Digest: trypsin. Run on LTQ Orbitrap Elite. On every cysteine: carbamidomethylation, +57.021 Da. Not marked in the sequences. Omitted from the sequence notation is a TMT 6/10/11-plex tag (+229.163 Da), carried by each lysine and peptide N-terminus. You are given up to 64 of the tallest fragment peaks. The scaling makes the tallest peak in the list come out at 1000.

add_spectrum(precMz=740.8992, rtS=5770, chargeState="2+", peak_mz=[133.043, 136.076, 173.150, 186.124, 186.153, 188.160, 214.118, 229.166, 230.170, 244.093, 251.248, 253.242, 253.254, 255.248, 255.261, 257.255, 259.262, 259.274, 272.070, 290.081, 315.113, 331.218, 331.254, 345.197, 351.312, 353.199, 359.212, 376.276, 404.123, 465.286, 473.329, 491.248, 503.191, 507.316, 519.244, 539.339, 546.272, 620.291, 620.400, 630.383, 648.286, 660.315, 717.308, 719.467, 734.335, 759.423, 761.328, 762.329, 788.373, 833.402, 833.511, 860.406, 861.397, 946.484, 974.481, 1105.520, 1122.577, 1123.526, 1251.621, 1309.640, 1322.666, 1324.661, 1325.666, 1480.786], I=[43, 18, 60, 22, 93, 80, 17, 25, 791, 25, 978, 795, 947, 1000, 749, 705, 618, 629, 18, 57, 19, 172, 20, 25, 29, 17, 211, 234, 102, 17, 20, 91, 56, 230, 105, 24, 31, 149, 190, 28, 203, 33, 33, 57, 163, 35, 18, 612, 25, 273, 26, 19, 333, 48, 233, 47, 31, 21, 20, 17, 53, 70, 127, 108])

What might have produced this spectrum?
ECENVLMK, probability 99%

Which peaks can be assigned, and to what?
{"y1": 376.276, "y2": 507.316, "y3": 620.400, "y4": 719.467, "y5": 833.511, "y7": 1122.577, "b1": 359.212, "b2": 519.244, "b3": 648.286, "b4": 762.329, "b5": 861.397, "b6": 974.481, "b7": 1105.520, "a1": 331.218, "a2": 491.248, "a3": 620.291, "a4": 734.335, "a5": 833.402, "a6": 946.484, "precursor": 1480.786, "int CEN": 404.123, "int CENV": 503.191, "immonium C(cam)": 133.043, "tag ion": 230.170}
Probably co-isolated: DSNNQCSPCGIGYYK/3 at m/z 741.02, with y2 539.339, b3 546.272, b4 660.315, y4 759.423, b5 788.373